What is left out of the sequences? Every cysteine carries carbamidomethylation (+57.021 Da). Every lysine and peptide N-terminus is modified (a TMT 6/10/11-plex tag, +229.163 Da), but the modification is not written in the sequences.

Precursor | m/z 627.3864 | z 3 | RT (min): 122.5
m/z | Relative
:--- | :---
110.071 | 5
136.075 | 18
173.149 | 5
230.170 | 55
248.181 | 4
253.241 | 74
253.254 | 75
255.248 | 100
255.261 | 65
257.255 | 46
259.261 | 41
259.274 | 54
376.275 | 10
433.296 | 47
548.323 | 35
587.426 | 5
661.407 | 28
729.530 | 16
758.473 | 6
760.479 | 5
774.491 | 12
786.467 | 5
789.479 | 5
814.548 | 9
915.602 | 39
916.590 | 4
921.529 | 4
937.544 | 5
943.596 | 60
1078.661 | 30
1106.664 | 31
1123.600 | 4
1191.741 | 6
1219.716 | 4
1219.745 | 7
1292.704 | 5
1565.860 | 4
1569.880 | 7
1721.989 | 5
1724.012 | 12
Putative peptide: KGLGEYLLDGK
Conf.: 99%
Modified residues: only the fixed ones | Elemental formula: C78[13C]12H149N16[15N]3O23 | Intensity explained: 43% | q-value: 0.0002 | Source protein: Ferritin (MGAL_10B061171, A0A8B6GDF2) | Order not shown by the fragments: G2-G4
Labelled peaks:
m/z 943.596: b5
m/z 230.170: whole tag
m/z 433.296: y2
m/z 915.602: a5
m/z 548.323: y3
m/z 1106.664: b6
m/z 1078.661: a6
m/z 661.407: y4
m/z 136.075: imm(Y)
m/z 729.530: a3
m/z 774.491: y5
m/z 376.275: y1
m/z 814.548: b4
m/z 1219.745: b7
m/z 1191.741: a7
m/z 587.426: b1

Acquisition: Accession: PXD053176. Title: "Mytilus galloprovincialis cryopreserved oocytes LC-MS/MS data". The sample analysed here came from Mytilus galloprovincialis. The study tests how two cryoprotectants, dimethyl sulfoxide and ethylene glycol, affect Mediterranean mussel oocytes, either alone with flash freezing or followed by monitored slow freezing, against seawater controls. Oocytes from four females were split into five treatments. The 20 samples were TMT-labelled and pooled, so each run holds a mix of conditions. Sample conditions: material: oocytes; multiplexed conditions: seawater control, DMSO 1.5 M, ethylene glycol 1.5 M, each cryoprotectant with flash freezing or monitored slow freezing; fraction: 7. Peptides were generated by digestion with trypsin. Which instrument? LTQ Orbitrap Elite.